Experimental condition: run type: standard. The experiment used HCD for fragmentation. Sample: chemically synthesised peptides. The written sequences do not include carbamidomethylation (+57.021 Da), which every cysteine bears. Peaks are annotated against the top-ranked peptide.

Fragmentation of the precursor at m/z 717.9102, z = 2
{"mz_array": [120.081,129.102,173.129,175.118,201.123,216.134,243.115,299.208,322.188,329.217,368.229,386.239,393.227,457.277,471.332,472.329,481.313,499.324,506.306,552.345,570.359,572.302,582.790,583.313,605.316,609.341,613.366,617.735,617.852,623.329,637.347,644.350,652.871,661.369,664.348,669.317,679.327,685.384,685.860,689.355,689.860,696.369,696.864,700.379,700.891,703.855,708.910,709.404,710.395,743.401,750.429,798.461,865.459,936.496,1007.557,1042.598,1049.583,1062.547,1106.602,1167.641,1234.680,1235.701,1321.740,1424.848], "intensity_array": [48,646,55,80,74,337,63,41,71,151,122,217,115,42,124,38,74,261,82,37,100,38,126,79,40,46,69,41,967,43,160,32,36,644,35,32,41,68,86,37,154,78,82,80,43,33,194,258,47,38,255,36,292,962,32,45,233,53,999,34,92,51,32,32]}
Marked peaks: 120.081 is F immonium | 173.129 is a2 | 175.118 is y1 | 201.123 is b2 | 216.134 is int(SK) | 299.208 is int(KGI) | 322.188 is y2 | 329.217 is b3 | 368.229 is b4-18 | 386.239 is b4 | 393.227 is y3 | 481.313 is b5-18 | 499.324 is b5 | 506.306 is y4 | 552.345 is b6-18 | 570.359 is b6 | 609.341 is y11-17(2+) | 617.852 is y11(2+) | 637.347 is y5 | 661.369 is y12(2+) | 685.384 is b7 | 708.910 is prec-18(2+) | 709.404 is prec-17(2+) | 750.429 is y6 | 798.461 is b8 | 865.459 is y7 | 936.496 is y8 | 1042.598 is b10 | 1049.583 is y9 | 1106.602 is y10 | 1234.680 is y11 | 1321.740 is y12
Top hit: ISKGIADIMIAFR (near certain, 99%)
Modified residues: none | Chemical formula: C65H111N17O17S | Calculated monoisotopic mass: 1433.8065 Da | Precursor mass error: -0.4 ppm | Matched intensity: 75% | Bond coverage: 12 of 12 | Neutral mass: 1433.806 Da